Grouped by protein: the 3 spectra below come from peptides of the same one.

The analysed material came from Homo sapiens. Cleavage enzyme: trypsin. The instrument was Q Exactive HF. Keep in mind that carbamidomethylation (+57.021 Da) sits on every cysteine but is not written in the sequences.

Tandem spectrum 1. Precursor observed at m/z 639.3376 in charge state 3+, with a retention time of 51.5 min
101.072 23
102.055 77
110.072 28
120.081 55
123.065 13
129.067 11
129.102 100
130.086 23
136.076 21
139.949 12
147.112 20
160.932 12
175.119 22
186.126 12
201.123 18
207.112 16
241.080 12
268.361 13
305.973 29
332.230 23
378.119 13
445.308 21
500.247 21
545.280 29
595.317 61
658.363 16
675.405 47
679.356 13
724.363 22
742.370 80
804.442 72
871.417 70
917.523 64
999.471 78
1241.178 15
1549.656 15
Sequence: EVRDLEEQIETELGKK
Assignment confidence: 0.99
Assigned peaks: y1 147.112 | y3 332.230 | y4 445.308 | y6 675.405 | y7 804.442 | y8 917.523 | b4 500.247 | b6 742.370 | b7 871.417 | b8 999.471 | y1-H2O 129.102 | y1-NH3 130.086 | b5-H2O 595.317 | b6-H2O 724.363 | a1 102.055 | a2 201.123 | imm. Q 101.072

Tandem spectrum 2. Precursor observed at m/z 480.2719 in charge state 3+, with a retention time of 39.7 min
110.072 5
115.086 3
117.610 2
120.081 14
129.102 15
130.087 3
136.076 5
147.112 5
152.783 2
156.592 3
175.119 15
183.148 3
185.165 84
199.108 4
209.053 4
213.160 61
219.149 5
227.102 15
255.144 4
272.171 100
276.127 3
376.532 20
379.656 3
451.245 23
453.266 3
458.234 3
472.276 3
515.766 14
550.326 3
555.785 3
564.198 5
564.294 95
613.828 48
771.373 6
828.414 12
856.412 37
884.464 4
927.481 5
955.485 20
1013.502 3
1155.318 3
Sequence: LVVPELSSRGEPR
Assignment confidence: 0.99
Assigned peaks: y1 175.119 | y2 272.171 | y4 458.234 | y8^2 451.245 | y9^2 515.766 | y10^2 564.294 | y10^3 376.532 | y11^2 613.828 | b2 213.160 | y2-NH3 255.144 | y7-NH3 771.373 | y8-NH3 884.464 | y9-NH3 1013.502 | y10-NH3^2 555.785 | a2 185.165 | PE-CO internal 199.108 | PE internal 227.102

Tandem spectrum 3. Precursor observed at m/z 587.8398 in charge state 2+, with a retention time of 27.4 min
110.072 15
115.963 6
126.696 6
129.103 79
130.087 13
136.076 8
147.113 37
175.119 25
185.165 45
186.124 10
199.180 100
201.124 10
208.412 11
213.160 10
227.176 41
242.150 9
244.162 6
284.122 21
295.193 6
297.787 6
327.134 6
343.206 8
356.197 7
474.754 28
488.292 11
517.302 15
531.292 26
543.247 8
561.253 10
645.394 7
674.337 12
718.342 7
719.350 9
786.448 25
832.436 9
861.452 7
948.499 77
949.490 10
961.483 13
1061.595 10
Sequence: ILSDTKELQK
Assignment confidence: 0.99
Assigned peaks: y1 147.113 | y4 517.302 | y5 645.394 | y8 948.499 | y8^2 474.754 | y9 1061.595 | y9^2 531.292 | b2 227.176 | y1-H2O 129.103 | y1-NH3 130.087 | a2 199.180 | LS internal 201.124 | LQ internal 242.150

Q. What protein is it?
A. Coiled-coil domain-containing protein 22 (CCDC22, O60826).

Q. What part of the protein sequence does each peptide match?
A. LVVPELSSRGEPR (169-181), ILSDTKELQK (514-523), EVRDLEEQIETELGKK (583-598).

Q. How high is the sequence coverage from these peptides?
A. The covered part amounts to 39 of 627 residues (6%).